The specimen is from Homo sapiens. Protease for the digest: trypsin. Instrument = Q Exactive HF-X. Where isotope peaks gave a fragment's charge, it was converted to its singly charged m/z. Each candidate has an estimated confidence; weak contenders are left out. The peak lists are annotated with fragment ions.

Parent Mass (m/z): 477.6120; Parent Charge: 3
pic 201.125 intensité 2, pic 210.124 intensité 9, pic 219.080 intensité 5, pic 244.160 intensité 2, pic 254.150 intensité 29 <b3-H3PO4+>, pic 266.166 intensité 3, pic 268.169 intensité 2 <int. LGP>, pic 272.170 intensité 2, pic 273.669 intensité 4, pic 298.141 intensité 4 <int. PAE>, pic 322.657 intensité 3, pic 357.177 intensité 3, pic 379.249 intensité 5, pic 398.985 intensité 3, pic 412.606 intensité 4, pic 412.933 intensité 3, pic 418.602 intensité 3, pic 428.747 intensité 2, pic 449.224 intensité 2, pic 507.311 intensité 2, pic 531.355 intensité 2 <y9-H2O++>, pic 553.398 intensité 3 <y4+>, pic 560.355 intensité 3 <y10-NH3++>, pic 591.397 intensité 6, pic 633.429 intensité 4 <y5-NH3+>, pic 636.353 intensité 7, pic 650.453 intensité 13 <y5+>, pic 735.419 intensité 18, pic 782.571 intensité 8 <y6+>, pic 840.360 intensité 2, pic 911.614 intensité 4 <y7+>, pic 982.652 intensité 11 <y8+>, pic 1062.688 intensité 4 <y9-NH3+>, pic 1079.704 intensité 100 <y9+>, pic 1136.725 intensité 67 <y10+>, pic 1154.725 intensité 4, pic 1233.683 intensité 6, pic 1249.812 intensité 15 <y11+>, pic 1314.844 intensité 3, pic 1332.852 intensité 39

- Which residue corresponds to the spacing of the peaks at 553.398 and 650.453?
  The distance between the peaks is 97.055, which fits the residue mass of proline (P), 97.053.

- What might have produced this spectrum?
  T[Phospho]LGPAEK[Label:2H(4)]PPLR[Label:13C(6)]R[Label:13C(6)]
Probability correct: 99%
Next best: n/a

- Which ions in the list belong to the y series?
  y4, y5, y6, y7, y8, y9, y10 and y11.

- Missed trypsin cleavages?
  No.

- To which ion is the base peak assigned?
  The peak at m/z 1079.704 belongs to y9+, i.e. the last 9 residues (PAEKPPLRR), charge 1+.

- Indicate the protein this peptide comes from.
  CapZ-interacting protein (RCSD1, Q6JBY9), residues 230 to 241.